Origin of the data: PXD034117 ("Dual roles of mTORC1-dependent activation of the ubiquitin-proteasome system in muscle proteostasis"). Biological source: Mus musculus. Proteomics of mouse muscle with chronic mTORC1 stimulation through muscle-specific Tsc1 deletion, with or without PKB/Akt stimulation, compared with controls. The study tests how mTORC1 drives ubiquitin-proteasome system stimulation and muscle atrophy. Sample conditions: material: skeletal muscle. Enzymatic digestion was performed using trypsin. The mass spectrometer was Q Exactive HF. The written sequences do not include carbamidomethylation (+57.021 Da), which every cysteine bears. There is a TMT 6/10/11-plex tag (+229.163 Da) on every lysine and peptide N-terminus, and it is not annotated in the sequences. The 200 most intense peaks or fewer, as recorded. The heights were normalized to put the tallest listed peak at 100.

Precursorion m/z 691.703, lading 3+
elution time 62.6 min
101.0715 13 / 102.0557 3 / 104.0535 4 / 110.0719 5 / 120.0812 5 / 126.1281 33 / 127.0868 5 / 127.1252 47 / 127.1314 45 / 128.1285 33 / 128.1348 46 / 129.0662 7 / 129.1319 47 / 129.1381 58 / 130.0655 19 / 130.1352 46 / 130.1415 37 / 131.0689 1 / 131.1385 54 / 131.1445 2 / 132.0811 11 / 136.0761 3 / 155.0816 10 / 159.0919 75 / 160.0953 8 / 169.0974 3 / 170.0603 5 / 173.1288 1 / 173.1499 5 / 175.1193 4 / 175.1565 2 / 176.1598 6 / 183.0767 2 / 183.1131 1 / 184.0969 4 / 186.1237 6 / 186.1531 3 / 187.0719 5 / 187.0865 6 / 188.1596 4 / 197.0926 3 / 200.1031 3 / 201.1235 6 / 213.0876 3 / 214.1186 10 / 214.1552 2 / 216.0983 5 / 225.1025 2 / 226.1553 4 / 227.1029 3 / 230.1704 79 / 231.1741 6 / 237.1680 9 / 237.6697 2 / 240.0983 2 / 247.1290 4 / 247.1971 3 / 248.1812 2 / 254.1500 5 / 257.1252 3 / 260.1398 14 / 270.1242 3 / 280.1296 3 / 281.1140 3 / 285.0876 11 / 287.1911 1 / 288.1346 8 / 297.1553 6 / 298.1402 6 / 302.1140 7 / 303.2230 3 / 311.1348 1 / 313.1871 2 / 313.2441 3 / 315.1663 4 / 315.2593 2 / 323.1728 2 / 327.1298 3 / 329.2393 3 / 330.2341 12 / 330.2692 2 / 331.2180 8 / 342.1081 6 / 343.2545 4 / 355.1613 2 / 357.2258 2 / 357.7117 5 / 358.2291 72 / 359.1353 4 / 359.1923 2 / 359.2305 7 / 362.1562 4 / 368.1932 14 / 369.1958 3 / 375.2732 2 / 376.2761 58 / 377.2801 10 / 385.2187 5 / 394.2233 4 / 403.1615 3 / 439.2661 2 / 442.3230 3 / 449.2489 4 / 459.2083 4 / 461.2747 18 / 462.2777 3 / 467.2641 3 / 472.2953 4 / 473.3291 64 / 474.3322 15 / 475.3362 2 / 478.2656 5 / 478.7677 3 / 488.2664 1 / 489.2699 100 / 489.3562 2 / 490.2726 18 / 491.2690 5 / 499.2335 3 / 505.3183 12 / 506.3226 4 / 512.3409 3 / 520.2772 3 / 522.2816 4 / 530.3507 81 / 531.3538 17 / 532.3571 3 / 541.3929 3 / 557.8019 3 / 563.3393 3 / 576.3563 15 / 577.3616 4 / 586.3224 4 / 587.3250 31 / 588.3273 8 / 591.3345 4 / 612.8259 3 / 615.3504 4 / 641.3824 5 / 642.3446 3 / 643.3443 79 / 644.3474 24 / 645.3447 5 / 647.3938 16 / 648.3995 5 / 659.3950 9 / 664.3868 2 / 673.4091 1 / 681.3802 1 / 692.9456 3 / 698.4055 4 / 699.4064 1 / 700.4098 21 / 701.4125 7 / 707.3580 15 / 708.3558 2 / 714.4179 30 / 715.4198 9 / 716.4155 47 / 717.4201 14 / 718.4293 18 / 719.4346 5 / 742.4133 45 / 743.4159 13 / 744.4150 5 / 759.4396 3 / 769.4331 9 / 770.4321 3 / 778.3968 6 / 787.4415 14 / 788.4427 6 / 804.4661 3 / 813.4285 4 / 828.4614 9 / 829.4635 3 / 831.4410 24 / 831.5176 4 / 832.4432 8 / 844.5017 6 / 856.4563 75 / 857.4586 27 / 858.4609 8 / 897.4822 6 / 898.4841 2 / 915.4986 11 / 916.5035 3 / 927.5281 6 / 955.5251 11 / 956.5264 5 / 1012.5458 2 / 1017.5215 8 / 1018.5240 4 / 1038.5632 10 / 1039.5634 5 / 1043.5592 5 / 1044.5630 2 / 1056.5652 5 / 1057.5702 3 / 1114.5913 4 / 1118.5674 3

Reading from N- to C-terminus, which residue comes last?
K, lysine.

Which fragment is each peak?
101.07 is imm(Q), 102.06 is imm(E), 104.05 is imm(M), 126.13 is reporter, 127.09 is internal PG-CO, 127.13 is reporter, 127.13 is reporter, 128.13 is reporter, 128.13 is reporter, 129.13 is reporter, 129.14 is reporter, 130.14 is reporter, 130.14 is reporter, 131.14 is reporter, 131.14 is reporter, 155.08 is internal PG, 159.09 is imm(W), 160.10 is imm(W) iso1, 173.13 is internal VT-CO, 183.11 is internal VT-H2O, 186.12 is internal VN-CO, 187.07 is internal GE, 201.12 is internal VT, 214.12 is internal VN, 230.17 is tag ion, 231.17 is tag ion iso1, 237.17 is y2^2, 237.67 is y2^2 iso1, 254.15 is internal PGV, 260.14 is internal TW-CO, 270.12 is internal TW-H2O, 288.13 is internal TW, 297.16 is internal NVT-H2O, 302.11 is internal WD, 313.19 is internal VNV, 315.17 is internal NVT, 330.23 is a1, 358.23 is b1, 359.14 is internal WDG, 359.23 is b1 iso1, 368.19 is internal PGVN, 369.20 is internal PGVN iso1, 376.28 is y1, 377.28 is y1 iso1, 403.16 is internal TWD, 461.27 is a2, 462.28 is a2 iso1, 467.26 is internal PGVNV, 473.33 is y2, 474.33 is y2 iso1, 475.34 is y2 iso2, 489.27 is b2, 490.27 is b2 iso1, 512.34 is y3-H2O, 530.35 is y3, 531.35 is y3 iso1, 532.36 is y3 iso2, 586.32 is b3, 615.35 is a4, 641.38 is y4-H2O, 643.34 is b4, 644.35 is b4 iso1, 645.34 is b4 iso2, 659.40 is y4, 698.41 is y5-H2O, 699.41 is y5-H2O iso1, 707.36 is y11-NH3^2, 714.42 is a5, 715.42 is a5 iso1, 716.42 is y5, 717.42 is y5 iso1, 742.41 is b5, 743.42 is b5 iso1, 744.42 is b5 iso2, 813.43 is y6-H2O, 828.46 is a6, 829.46 is a6 iso1, 831.44 is y6, 832.44 is y6 iso1, 856.46 is b6, 857.46 is b6 iso1, 858.46 is b6 iso2, 927.53 is a7, 955.53 is b7, 956.53 is b7 iso1, 1017.52 is y7, 1018.52 is y7 iso1, 1038.56 is b8-H2O, 1039.56 is b8-H2O iso1, 1056.57 is b8, 1057.57 is b8 iso1, 1118.57 is y8

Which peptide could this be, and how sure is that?
QMPGVNVTWDGEGPK (99%)
Probably mixed in: IEDLSQQAQLAAAEK (3+), giving 472.30 is b2, 505.32 is y2, 576.36 is y3, 587.33 is b3, 647.39 is y4, 700.41 is b4, 718.43 is y5, 787.44 is b5, 831.52 is y6, 915.50 is b6, 1043.56 is b7, 1114.59 is b8